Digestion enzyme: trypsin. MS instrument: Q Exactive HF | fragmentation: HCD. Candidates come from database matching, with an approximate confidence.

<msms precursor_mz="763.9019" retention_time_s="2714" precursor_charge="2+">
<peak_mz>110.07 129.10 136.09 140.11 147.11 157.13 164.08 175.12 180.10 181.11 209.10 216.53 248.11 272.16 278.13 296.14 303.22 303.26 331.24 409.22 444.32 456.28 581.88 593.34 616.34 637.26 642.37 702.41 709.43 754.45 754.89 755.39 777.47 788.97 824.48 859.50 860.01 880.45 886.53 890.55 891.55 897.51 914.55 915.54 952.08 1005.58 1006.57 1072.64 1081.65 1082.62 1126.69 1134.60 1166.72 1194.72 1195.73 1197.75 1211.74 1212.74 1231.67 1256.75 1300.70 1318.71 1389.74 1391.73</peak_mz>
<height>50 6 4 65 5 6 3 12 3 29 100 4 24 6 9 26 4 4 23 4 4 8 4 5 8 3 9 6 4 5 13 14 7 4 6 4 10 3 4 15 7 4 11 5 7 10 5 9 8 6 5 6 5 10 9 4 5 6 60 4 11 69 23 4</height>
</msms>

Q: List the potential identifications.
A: HASPEDIK[+56.0262]K[+56.0262]AYR
Conf.: 0.90

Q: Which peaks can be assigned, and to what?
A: 110.07 [immonium H] | 175.12 [y1+] | 181.11 [a2+] | 209.10 [b2+] | 278.13 [b3-H2O+] | 296.14 [b3+] | 409.22 [y3+] | 593.34 [y4+] | 616.34 [y9++] | 637.26 [b6+] | 754.89 [parent-H2O++] | 755.39 [parent-NH3++] | 777.47 [y5+] | 890.55 [y6+] | 1005.58 [y7+] | 1134.60 [y8+] | 1231.67 [y9+] | 1300.70 [y10-H2O+] | 1318.71 [y10+] | 1389.74 [y11+]